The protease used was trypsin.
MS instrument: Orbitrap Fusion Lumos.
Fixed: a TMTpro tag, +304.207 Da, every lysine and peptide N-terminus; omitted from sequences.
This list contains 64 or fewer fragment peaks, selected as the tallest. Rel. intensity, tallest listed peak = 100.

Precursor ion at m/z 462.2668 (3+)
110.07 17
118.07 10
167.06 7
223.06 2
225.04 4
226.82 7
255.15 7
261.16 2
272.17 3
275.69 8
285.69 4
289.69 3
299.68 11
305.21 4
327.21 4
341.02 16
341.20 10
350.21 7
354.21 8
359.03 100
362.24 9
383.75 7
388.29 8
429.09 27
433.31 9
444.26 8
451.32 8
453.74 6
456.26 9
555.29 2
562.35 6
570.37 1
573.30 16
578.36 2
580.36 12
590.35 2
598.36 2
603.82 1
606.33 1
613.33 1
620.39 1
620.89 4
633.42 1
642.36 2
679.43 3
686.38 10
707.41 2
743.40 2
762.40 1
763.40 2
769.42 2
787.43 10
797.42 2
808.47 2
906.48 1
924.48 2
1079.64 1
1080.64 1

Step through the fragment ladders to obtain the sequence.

The precursor has m/z 462.2668 and charge 3+, which gives a neutral mass of 1383.779 Da.

Start at 19.018 (water plus a proton) and follow the y series from the C-terminus:
y2 272.17: +253.15 = a gap, perhaps P + R
y4 444.26: +172.09 = a gap, perhaps A + T
y5 573.30: +129.04 = E
y6 686.38: +113.08 = L/I
y7 787.43: +101.05 = T
y8 924.48: +137.05 = H
Whole peptide (MH+) minus the last y ion: 460.31 = a gap, perhaps R, or G + V, after taking off the terminal +304.21

Reading the b ions from the N-terminus, with a proton (1.007) as the start:
b1 362.24: +361.23 = G with the terminal +304.21
b3 598.36: +236.12 = a gap, perhaps H + V

Joining the ladders at b 362.24 and y 924.48: 99.07 = V

These steps get as far as GVHTLE[gap 172.09][gap 253.15], leaving the gaps open. L stands for leucine or isoleucine, which have the same mass.

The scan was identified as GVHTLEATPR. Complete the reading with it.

Gap 172.09 -> AT (172.085)
Gap 253.15 -> PR (253.154)
The peptide's calculated mass is 1383.780 Da.

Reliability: confident
Peak labels: 110.07 [imm. H]; 573.30 [y5]; 299.68 [b3++]; 341.20 [b4-H2O++]; 686.38 [y6]; 787.43 [y7]; 456.26 [p-H2O+++]; 362.24 [b1]; 433.31 [a2]; 444.26 [y4]; 350.21 [b4++]; 255.15 [y2-NH3]; 453.74 [y8-H2O++]; 305.21 [tag ion]; 272.17 [y2]; 769.42 [y7-H2O]; 598.36 [b3]; 924.48 [y8]; 555.29 [y5-H2O]; 906.48 [y8-H2O]; 570.37 [a3]